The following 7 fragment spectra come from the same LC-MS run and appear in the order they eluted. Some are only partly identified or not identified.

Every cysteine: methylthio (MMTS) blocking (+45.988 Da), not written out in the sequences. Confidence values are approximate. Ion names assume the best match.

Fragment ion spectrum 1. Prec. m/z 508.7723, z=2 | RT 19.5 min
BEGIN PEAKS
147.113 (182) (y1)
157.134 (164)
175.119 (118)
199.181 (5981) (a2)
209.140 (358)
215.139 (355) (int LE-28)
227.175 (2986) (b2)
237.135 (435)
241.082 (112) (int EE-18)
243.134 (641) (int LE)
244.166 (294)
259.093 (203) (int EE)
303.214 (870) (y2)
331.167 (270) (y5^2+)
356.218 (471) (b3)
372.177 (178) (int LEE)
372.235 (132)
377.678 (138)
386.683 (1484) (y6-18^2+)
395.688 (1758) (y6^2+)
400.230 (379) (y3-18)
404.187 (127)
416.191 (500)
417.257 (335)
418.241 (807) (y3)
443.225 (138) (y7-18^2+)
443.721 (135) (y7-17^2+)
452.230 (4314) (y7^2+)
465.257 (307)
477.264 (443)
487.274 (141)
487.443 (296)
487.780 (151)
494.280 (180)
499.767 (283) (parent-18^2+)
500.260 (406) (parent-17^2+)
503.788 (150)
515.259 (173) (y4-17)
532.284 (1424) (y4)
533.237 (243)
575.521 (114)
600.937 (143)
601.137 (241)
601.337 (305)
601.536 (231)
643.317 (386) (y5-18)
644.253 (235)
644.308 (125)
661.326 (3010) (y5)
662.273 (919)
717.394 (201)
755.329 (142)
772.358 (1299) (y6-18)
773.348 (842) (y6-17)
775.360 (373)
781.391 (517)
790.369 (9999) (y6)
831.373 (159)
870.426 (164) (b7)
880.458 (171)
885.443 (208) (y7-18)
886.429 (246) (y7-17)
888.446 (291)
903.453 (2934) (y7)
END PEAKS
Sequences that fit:
1) ILEENN(+0.98)RK	70%
2) ILEEN(+0.98)NRK	30%
Taxon: Mus musculus

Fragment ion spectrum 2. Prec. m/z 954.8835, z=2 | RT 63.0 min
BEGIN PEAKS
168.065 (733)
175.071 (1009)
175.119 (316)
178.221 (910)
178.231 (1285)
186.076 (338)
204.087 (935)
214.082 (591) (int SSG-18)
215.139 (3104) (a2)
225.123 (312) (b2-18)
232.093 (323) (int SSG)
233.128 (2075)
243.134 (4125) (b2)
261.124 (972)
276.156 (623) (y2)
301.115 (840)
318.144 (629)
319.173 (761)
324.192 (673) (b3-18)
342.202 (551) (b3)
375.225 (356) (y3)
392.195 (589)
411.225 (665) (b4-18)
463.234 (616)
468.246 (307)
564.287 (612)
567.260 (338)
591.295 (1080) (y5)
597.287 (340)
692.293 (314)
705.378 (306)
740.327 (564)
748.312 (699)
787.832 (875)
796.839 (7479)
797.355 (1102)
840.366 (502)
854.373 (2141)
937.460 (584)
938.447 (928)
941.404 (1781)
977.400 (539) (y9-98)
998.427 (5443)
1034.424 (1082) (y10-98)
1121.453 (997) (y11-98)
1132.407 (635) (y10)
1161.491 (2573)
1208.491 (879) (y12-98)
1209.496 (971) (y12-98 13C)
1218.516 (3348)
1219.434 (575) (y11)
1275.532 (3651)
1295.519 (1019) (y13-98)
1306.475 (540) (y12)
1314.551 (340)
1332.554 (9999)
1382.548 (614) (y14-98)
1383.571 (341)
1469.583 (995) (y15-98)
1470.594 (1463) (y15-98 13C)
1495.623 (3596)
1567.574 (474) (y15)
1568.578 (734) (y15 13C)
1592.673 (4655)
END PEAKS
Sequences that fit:
1) ELVSSSSSGSDS(+79.97)DSEVEK	55%
2) ELVSSSSSGS(+79.97)DSDSEVEK	35%
3) ELVSSSSSGSDSDS(+79.97)EVEK	5%
Taxon: Mus musculus

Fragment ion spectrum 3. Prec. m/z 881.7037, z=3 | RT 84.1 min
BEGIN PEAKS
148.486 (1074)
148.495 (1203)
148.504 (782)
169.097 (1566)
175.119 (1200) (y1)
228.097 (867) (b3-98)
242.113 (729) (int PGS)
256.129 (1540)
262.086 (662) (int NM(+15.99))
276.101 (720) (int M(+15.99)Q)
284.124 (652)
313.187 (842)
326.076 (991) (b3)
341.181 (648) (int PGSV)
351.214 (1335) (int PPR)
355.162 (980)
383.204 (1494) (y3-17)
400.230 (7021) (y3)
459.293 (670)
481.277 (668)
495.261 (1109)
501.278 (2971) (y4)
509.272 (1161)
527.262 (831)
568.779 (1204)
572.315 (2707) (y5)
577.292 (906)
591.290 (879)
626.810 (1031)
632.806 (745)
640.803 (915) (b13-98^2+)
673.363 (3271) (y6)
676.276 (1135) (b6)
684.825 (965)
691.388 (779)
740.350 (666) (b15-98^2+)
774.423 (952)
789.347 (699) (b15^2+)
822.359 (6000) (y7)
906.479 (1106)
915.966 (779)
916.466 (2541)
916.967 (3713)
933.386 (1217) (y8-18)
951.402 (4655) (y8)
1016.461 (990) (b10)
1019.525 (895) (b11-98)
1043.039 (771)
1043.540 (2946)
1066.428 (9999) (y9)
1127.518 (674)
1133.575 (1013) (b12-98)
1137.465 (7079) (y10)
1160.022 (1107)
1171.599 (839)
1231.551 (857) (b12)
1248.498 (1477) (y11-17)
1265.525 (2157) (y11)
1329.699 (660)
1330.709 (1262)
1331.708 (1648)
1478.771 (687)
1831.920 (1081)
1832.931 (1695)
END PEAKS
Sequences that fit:
1) SGT(+79.97)PPRPGSVTNM(+15.99)QADECTATPQR	70%
2) S(+79.97)GTPPRPGSVTNM(+15.99)QADECTATPQR	25%
Taxon: Mus musculus

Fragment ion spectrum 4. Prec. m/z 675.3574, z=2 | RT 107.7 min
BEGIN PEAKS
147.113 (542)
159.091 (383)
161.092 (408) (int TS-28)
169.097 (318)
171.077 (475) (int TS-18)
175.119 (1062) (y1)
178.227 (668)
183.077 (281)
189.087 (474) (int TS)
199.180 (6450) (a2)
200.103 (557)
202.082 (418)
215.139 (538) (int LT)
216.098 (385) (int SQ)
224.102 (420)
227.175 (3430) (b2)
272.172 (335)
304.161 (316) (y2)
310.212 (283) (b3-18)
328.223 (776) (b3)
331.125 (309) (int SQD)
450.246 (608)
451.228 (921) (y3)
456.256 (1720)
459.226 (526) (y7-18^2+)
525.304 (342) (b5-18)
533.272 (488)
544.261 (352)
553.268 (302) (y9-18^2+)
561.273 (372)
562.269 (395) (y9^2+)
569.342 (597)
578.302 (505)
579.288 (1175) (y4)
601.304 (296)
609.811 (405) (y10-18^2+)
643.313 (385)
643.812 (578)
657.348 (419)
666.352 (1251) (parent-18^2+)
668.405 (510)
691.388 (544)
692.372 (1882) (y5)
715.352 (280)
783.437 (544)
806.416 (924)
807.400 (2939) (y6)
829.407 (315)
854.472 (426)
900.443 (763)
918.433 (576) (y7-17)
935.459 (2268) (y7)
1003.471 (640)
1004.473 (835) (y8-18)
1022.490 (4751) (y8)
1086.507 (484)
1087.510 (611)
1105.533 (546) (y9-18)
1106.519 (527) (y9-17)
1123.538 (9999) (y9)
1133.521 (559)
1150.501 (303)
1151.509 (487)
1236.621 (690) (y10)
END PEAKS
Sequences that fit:
1) LLTSQDLQFQ(+0.98)R	85%
2) LLTSQDLQ(+0.98)FQR	10%
Precursor error: +1.2 ppm
Taxon: Mus musculus

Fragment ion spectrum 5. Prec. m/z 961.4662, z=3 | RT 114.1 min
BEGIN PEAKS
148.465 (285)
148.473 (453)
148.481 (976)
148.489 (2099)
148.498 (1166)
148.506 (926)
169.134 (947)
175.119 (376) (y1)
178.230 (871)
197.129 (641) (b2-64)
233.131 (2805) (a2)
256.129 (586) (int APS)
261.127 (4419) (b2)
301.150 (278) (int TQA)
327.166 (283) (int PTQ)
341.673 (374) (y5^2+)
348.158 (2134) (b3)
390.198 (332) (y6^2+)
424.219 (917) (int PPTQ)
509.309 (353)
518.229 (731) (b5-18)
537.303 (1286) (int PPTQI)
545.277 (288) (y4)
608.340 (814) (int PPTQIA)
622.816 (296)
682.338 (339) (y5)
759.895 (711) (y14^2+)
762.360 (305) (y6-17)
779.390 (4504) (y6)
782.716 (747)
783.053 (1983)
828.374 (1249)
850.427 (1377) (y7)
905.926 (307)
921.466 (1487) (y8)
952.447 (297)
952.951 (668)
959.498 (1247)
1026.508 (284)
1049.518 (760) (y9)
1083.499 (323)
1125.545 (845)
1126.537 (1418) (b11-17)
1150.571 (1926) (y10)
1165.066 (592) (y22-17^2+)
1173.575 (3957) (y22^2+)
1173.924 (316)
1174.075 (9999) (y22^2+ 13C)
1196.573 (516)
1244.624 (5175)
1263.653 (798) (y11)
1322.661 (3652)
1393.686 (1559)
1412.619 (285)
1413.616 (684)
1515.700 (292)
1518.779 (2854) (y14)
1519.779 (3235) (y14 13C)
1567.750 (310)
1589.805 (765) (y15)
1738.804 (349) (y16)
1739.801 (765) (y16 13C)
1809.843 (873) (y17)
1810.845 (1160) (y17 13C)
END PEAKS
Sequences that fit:
1) M(+15.99)LSSTPPTQIACAPSAITQAAPHQQNR picked at isotope +1	99%
Taxon: Mus musculus

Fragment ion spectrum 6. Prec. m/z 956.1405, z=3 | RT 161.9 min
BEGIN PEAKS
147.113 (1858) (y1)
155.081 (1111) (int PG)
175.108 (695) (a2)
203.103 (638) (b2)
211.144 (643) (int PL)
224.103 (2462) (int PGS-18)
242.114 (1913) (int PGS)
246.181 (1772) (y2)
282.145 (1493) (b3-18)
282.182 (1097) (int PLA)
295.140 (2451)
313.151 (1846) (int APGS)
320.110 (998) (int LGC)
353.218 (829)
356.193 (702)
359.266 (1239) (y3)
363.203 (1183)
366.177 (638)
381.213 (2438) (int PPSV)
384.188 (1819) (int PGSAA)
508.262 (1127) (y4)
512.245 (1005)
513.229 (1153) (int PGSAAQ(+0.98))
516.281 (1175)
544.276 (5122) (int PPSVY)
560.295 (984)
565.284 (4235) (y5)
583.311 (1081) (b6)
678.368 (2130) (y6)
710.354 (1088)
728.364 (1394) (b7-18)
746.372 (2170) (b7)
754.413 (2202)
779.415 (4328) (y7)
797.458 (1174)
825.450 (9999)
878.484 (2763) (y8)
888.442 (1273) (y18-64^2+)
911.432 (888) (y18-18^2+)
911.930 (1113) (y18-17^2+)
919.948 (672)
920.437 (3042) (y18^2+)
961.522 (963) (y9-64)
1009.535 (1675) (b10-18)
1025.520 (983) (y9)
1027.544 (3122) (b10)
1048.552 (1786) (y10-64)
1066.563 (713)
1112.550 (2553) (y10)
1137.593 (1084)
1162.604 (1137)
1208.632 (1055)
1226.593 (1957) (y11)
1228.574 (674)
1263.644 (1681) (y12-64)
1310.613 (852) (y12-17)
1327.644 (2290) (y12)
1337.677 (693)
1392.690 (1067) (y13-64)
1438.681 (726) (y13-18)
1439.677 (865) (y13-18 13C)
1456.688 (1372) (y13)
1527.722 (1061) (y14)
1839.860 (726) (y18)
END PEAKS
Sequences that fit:
1) TTPPSVYPLAPGSAAQ(+0.98)TNSM(+15.99)VTLGCLVK	99%
Precursor error: +1.2 ppm

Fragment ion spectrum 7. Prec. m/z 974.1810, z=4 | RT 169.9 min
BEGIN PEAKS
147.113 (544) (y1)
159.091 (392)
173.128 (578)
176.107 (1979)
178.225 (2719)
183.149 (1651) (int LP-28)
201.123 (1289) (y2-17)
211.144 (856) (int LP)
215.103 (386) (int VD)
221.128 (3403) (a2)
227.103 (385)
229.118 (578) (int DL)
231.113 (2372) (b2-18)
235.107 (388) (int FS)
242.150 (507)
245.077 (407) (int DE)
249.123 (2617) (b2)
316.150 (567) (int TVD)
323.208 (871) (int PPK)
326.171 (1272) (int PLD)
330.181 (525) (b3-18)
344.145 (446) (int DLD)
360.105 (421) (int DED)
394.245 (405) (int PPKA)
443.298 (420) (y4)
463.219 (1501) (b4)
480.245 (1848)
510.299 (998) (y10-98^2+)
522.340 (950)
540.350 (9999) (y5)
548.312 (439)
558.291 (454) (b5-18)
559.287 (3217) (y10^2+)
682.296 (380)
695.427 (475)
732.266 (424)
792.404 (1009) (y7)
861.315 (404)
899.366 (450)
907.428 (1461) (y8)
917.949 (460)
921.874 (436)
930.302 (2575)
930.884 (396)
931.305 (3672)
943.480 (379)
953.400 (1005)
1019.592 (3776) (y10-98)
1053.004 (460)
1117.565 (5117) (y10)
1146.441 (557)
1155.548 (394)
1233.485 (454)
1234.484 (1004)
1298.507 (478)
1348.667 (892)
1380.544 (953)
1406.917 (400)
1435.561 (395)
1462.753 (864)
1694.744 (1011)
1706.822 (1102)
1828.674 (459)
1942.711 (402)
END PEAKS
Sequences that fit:
1) FTVDLDSDEDFSGLDEKDEDEDFLPLDAT(+79.97)PPKAK	60%
2) another sequence or form	40%

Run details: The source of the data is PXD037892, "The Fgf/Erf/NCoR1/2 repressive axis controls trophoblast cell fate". Organism(s): Mus musculus. Experimental condition: strain: TSGFP trophoblast stem cell line; material: trophoblast stem cells; genotype: Tbl1x-3xFlag overexpression; treatment: PD0325901; dose: 3 µM; extract: anti-FLAG co-immunoprecipitation of nuclear extract, on-bead digest; method: Orbitrap Fusion Lumos. Proteolysis: trypsin. Tandem mass spectra were obtained by HCD.